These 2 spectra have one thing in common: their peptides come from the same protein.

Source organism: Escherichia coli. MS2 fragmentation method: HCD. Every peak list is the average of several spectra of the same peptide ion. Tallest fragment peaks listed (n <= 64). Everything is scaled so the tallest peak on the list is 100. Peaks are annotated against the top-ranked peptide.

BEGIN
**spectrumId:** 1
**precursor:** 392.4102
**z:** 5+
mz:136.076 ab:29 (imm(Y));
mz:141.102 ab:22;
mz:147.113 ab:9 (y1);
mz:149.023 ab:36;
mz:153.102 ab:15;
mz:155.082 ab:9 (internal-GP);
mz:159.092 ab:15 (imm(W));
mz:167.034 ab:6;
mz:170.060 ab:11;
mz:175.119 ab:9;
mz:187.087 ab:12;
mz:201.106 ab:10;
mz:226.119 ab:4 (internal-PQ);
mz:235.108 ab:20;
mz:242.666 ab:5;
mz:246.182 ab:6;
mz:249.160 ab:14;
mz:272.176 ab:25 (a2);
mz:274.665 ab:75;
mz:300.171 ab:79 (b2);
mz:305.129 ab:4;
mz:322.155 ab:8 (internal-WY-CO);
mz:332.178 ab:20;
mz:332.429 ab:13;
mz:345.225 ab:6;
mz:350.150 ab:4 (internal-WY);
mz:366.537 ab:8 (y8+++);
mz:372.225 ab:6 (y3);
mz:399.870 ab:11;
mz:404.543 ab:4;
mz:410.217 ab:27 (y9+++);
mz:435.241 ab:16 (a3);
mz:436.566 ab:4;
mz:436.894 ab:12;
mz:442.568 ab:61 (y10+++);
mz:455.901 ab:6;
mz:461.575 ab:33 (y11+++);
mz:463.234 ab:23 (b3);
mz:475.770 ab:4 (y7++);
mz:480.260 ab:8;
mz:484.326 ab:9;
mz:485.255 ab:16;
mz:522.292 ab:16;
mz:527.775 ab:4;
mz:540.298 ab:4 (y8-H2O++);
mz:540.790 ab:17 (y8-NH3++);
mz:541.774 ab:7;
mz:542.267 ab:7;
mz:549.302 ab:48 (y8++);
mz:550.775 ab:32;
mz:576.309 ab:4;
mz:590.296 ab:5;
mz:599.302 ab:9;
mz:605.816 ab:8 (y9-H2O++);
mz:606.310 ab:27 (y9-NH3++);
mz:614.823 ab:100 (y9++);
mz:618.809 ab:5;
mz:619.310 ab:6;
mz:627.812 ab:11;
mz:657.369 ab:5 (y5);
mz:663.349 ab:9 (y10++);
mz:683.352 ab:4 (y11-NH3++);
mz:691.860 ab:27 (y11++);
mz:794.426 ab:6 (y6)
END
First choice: LWYIGPMFRHERPQK
Reliability: 99%
Runners-up: nothing close

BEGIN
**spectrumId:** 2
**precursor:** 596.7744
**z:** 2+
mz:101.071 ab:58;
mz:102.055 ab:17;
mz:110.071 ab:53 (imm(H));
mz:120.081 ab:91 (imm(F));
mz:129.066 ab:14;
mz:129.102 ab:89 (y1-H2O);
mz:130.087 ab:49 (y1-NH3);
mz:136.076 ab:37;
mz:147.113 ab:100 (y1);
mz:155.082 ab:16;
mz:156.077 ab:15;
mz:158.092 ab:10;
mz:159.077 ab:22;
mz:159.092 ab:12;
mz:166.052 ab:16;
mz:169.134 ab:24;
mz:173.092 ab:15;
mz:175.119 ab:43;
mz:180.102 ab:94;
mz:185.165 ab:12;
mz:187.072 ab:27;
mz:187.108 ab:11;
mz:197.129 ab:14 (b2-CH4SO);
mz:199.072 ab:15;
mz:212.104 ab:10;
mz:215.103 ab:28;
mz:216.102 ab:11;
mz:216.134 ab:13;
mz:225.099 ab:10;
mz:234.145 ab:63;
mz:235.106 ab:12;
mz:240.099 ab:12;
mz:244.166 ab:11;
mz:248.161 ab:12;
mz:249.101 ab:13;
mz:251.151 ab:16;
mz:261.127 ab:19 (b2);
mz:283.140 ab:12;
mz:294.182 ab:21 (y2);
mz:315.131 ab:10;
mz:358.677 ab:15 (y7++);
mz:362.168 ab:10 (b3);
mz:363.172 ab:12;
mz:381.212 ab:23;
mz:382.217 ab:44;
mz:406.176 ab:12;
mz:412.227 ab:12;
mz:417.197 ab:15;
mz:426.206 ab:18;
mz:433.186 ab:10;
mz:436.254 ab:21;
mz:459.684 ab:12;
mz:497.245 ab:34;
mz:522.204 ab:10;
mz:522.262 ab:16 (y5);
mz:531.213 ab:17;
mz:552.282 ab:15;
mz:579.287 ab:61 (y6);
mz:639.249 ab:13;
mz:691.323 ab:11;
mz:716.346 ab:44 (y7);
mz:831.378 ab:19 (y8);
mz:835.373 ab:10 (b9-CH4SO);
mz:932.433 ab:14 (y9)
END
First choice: LM[+15.9949]TN[+0.9840]HGGGNFK
Reliability: 99%
Runners-up: nothing close

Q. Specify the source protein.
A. Histidine--tRNA ligase (hisS, P60906).

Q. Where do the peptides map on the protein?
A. LWYIGPMFRHERPQK (105-119), LMTNHGGGNFK (360-370).

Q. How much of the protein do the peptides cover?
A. covered=26; length=424 residues; coverage=6%